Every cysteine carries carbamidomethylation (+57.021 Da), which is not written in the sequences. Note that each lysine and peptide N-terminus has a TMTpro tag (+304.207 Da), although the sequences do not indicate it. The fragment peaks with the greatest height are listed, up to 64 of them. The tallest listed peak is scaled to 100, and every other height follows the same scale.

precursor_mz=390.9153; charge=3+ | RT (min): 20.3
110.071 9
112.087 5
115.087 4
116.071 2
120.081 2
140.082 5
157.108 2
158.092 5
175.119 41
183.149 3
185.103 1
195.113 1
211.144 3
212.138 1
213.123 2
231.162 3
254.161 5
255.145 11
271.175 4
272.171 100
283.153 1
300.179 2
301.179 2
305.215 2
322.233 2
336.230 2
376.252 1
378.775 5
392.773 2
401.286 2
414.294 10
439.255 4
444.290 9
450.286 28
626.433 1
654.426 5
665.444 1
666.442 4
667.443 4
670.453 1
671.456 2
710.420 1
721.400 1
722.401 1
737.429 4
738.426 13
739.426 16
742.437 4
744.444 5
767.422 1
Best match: RPLLDPR [95%]
Chemical formula: C46[13C]7H92N14[15N]2O13
Calculated monoisotopic mass: 1169.7205 Da
Mass error: +3.0 ppm
Source protein: NudC domain-containing protein 1 (NUDCD1, Q96RS6)
Residues: 13-19
Taxon: Homo sapiens
Observed mass: 1169.724 Da
Ions assigned:
- 272.171: y2
- 175.119: y1
- 450.286: b5²⁺
- 255.145: y2-NH3
- 112.087: Imm-R-NH3
- 654.426: b3-NH3
- 158.092: y1-NH3
- 254.161: y2-H2O
- 439.255: int. PLLD
- 271.175: b2-NH3²⁺
- 183.149: int. PL-CO
- 211.144: int. PL
- 231.162: b1²⁺
- 305.215: intact tag
- 157.108: y1-H2O
- 336.230: b3²⁺
- 392.773: b4²⁺
- 671.456: b3
- 710.420: y6

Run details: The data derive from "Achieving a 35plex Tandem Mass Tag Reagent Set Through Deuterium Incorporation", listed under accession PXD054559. Material from Homo sapiens was analysed. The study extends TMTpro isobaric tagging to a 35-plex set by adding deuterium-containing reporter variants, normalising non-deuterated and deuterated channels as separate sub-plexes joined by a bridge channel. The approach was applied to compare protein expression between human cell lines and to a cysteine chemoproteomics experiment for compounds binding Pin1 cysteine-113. Sample details: material: cells. Proteolysis was carried out with trypsin. Fragmentation = HCD.